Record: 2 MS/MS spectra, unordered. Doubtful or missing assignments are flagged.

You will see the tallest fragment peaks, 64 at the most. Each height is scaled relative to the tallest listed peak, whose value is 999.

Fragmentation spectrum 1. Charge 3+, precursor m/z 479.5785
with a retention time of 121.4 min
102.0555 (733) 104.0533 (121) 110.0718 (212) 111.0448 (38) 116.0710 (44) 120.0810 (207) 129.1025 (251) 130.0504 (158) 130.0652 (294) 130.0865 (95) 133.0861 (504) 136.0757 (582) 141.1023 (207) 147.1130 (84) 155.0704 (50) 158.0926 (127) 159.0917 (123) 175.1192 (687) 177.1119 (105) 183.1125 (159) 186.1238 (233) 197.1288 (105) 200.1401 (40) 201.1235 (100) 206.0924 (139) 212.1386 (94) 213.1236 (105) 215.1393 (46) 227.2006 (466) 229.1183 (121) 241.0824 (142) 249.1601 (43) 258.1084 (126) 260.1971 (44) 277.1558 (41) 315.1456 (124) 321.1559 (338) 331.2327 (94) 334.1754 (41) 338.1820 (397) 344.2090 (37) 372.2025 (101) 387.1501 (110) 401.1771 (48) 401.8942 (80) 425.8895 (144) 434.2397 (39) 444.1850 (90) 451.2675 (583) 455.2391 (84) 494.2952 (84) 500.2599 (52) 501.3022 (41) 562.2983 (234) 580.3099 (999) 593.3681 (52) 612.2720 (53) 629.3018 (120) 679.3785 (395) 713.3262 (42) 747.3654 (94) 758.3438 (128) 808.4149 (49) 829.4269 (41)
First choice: (cam)-KWQEEVELYR
Confidence in the match: 80%
Not ruled out: K(cam)WQEEVELYR (10%)
Protein: Apolipoprotein A-I (APOA1, P02648)
Precursor neutral mass: 1435.714 Da
Assignments, assuming the first:
102.0555,immonium E
136.0757,immonium Y
158.0926,y1-NH3
159.0917,immonium W
175.1192,y1
186.1238,b1
201.1235,int(EV-CO)
229.1183,int(EV)
249.1601,int(LY-CO)
258.1084,int(QE)
277.1558,int(LY)
315.1456,int(WQ)
321.1559,y2-NH3
338.1820,y2
344.2090,a2
372.2025,b2
387.1501,int(QEE)
434.2397,y3-NH3
444.1850,int(WQE)
451.2675,y3
500.2599,b3
562.2983,y4-H2O
580.3099,y4
612.2720,b4-NH3
629.3018,b4
679.3785,y5
758.3438,b5
808.4149,y6

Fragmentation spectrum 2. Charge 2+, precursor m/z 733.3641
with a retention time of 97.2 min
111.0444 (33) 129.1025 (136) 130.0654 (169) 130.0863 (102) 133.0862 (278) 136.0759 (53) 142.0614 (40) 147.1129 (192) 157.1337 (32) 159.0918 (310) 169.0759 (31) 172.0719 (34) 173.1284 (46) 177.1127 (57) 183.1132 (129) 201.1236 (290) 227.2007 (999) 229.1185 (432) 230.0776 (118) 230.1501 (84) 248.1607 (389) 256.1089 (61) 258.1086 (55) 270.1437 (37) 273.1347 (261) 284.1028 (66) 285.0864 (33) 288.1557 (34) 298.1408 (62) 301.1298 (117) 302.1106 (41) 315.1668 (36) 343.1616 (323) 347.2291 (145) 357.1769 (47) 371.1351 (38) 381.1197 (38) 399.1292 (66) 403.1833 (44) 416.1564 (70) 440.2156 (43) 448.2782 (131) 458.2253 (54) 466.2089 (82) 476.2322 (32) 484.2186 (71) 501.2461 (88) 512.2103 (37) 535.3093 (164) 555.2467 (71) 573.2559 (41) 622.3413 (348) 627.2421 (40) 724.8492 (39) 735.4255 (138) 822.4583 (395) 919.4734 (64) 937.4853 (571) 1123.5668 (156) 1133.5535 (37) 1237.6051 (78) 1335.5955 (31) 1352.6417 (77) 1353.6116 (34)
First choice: LDNWDSLSSTVTK
Confidence in the match: 99%
Not ruled out: none
Modifications: none
Share of listed intensity explained: 64%
Protein: Apolipoprotein A-I (APOA1, P02648)
Precursor neutral mass: 1464.714 Da
Stretches of unproven order: none
Assignments:
129.1025,y1-H2O
130.0863,y1-NH3
147.1129,y1
159.0918,immonium W
201.1236,a2
229.1185,b2
230.0776,int(DN)
230.1501,y2-H2O
248.1607,y2
270.1437,int(SLS-H2O)
273.1347,int(NW-CO)
288.1557,int(SLS)
301.1298,int(NW)
315.1668,a3
343.1616,b3
347.2291,y3
403.1833,int(DSLS)
416.1564,int(DNW)
448.2782,y4
512.2103,b4-NH3
535.3093,y5
622.3413,y6
627.2421,b5-NH3
724.8492,parent-NH3++
735.4255,y7
822.4583,y8
919.4734,y9-H2O
937.4853,y9
1123.5668,y10
1237.6051,y11
1352.6417,y12

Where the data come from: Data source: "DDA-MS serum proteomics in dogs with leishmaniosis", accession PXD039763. The sample derives from Canis lupus familiaris. Sample details: material: serum; extract: SCX elution 100 mM NH4HCO3. Proteolytic enzyme: trypsin. The data come from Q Exactive.